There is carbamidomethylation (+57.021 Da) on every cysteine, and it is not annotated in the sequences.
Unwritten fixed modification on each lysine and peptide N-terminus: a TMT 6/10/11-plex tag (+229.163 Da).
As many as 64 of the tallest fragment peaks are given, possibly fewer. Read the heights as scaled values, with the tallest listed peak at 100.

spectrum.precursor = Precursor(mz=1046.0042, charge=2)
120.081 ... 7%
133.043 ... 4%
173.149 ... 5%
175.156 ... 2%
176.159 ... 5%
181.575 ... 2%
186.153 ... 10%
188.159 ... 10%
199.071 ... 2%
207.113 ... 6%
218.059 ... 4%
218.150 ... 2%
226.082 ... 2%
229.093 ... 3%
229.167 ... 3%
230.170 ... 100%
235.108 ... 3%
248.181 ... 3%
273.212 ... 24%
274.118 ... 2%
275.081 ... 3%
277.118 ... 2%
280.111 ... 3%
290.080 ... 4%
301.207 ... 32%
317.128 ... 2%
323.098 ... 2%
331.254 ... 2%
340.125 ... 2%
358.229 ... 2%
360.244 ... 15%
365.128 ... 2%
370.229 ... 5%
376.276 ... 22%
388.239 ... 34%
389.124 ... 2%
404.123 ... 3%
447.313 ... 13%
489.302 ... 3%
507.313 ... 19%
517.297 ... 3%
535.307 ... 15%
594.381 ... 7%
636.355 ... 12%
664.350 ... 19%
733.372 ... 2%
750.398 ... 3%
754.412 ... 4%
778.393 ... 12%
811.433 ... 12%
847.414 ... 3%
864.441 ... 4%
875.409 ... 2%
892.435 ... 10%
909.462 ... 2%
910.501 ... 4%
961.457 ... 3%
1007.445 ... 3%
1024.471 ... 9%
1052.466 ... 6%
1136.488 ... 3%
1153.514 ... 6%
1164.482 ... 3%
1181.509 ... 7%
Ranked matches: {"ASFENNCEVGCFAK": "confident, 99%"}
Formula: C84[13C]8H141N21[15N]2O28S2; Monoisotopic mass: 2089.9967 Da; Share of listed intensity explained: 85%; Cleavages seen: 13 of 13; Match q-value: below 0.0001; Neutral mass: 2089.994 Da; Order not shown by the fragments: none
Annotation: imm. F (120.081); imm. C(cam) (133.043); int(SF-CO) (207.113); int(GC) (218.059); int(NN) (229.093); intact tag (230.170); int(SF) (235.108); a1 (273.212); int(NC) (275.081); int(FE) (277.118); int(CE) (290.080); b1 (301.207); int(VGC) (317.128); a2 (360.244); int(GCF) (365.128); b2-H2O (370.229); y1 (376.276); b2 (388.239); int(NNC) (389.124); int(NCE) (404.123); y2 (447.313); a3 (507.313); b3-H2O (517.297); b3 (535.307); y3 (594.381); a4 (636.355); b4 (664.350); a5 (750.398); y4 (754.412); b5 (778.393); y5 (811.433); a6 (864.441); b6-NH3 (875.409); b6 (892.435); y6 (910.501); a7 (1024.471); b7 (1052.466); a8 (1153.514); b8-NH3 (1164.482); b8 (1181.509)

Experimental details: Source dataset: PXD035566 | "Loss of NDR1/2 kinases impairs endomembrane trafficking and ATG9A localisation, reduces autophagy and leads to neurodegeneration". Sampled organism(s): Mus musculus. Sample conditions: strain: C57BL/6J background; material: hippocampus; time: postnatal day 20; extract: total proteome (phospho-enrichment flow-through), high-pH reversed-phase fraction; tmt mix: 5 control and 5 Ndr1/2 double knockout hippocampi; fraction: high-pH fraction 4. Proteolysis: trypsin. Instrument: Orbitrap Eclipse (fragmentation by HCD).